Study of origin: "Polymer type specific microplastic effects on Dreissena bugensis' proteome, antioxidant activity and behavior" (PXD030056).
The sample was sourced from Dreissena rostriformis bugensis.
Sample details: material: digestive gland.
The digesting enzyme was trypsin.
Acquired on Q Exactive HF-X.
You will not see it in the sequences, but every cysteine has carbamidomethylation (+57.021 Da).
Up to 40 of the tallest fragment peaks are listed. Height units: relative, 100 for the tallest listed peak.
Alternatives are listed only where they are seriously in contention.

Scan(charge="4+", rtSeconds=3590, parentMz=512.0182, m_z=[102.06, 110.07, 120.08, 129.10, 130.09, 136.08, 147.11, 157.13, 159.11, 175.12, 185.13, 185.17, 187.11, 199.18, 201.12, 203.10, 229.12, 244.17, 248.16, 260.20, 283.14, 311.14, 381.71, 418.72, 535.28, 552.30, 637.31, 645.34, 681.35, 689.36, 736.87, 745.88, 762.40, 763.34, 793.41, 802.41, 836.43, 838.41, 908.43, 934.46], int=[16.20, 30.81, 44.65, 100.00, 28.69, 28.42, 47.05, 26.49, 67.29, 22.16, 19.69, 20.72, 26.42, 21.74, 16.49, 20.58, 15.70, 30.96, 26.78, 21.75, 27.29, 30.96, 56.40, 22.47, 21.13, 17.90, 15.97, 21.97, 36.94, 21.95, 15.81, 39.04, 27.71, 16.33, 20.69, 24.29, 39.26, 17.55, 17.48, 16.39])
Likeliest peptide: EGAALLEGEKLGDTRQETK [probable, 90%]
PTMs: none; Chemical formula: C85H145N25O33; Error: +0.0 ppm; Intensity explained: 45%; Backbone bonds with an ion: 7 of 18; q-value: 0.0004
Ion assignments: 102.06 -> a1, 129.10 -> y1-H2O, 130.09 -> y1-NH3, 147.11 -> y1, 248.16 -> y2, 311.14 -> b4-H2O, 381.71 -> y6++, 535.28 -> y14+++, 681.35 -> y12++, 736.87 -> y13-H2O++, 745.88 -> y13++, 762.40 -> y6, 793.41 -> y14-H2O++, 802.41 -> y14++, 934.46 -> y8